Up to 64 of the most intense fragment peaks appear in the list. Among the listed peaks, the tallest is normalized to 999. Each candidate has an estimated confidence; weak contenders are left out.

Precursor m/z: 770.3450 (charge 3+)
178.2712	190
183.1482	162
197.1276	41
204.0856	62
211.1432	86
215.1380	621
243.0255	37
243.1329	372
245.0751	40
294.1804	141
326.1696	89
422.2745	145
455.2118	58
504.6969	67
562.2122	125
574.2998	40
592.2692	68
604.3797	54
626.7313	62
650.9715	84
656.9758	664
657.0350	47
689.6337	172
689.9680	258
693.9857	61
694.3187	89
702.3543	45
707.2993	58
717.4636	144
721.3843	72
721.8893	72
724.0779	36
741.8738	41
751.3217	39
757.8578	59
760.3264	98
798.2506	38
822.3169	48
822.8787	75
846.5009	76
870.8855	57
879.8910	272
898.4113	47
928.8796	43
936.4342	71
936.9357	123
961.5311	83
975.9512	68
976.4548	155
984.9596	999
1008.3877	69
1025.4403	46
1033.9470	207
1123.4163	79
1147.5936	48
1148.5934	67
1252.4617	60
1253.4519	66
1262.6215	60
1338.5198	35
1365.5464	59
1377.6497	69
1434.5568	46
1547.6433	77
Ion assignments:
294.1804	y2 +FK
422.2745	y3 +K
702.3543	y5 +S[+79.9663]I
928.8796	y15^2
1033.9470	y17^2 +PI
689.6337	y17^3
243.1329	b2 +LE
1365.5464	b12
604.3797	y5-H3PO4
717.4636	y6-H3PO4
846.5009	y7-H3PO4
961.5311	y8-H3PO4
1147.5936	y10-H3PO4
574.2998	y10-H3PO4^2
1262.6215	y11-H3PO4
1377.6497	y12-H3PO4
757.8578	y13-H3PO4^2
879.8910	y15-H3PO4^2
936.4342	y16-H3PO4^2
984.9596	y17-H3PO4^2
1025.4403	y17-NH3^2
215.1380	a2
183.1482	internal PI-CO
211.1432	internal PI
245.0751	internal DE
326.1696	internal PID
455.2118	internal EPID
592.2692	internal PIDEH
707.2993	internal PIDEHD
689.9680	y17^3+i
936.9357	y16-H3PO4^2+i
1148.5934	y10-H3PO4+i
Peptide call: LEPIDEHDDGEDELS[+79.9663]IKFK
Match probability: 99%
Modifications: phosphorylation on S15 | Theoretical neutral mass: 2308.0148 Da | Explained intensity: 63% | Backbone bonds with an ion: 6 of 18 | Precursor neutral mass: 2308.013 Da

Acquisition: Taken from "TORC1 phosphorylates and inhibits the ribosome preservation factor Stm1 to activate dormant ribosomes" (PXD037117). Species listed for the study: Saccharomyces cerevisiae and Homo sapiens. Recorded for this sample: extract: phosphopeptides (Fe(III)-IMAC enrichment). The mass spectrometer was Orbitrap Fusion Lumos.